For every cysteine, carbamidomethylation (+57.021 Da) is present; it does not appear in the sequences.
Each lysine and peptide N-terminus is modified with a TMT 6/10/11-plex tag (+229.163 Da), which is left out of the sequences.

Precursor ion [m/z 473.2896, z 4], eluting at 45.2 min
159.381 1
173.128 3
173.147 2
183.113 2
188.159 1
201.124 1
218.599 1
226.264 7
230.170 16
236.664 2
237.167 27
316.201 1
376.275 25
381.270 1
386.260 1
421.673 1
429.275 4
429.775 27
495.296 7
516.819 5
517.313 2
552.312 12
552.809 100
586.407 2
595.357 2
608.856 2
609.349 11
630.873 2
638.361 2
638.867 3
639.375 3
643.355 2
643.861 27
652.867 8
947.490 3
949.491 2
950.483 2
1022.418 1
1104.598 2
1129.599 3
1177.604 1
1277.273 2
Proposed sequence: VKGDMDISLPK
Reliability: 98%
Modifications: only the fixed ones
Precursor error: +1.5 ppm
Bond coverage: 7 of 10
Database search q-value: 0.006
Protein's organism: Homo sapiens
Precursor neutral mass: 1889.129 Da
Residues the ladder does not order: V1-D4
Fragment assignments: 173.13 int IS-CO | 183.11 int IS-H2O | 201.12 int IS | 230.17 whole tag | 237.17 y2^2+ | 376.28 y1 | 429.78 b4^2+ | 495.30 b5^2+ | 552.81 b6^2+ | 586.41 y3 | 609.35 b7^2+ | 643.86 b8-H2O^2+ | 652.87 b8^2+

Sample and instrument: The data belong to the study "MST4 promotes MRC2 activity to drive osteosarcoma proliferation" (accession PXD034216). Taxon: Homo sapiens. Digestion was done with trypsin. Instrument used: Orbitrap Fusion. Fragmentation used: HCD.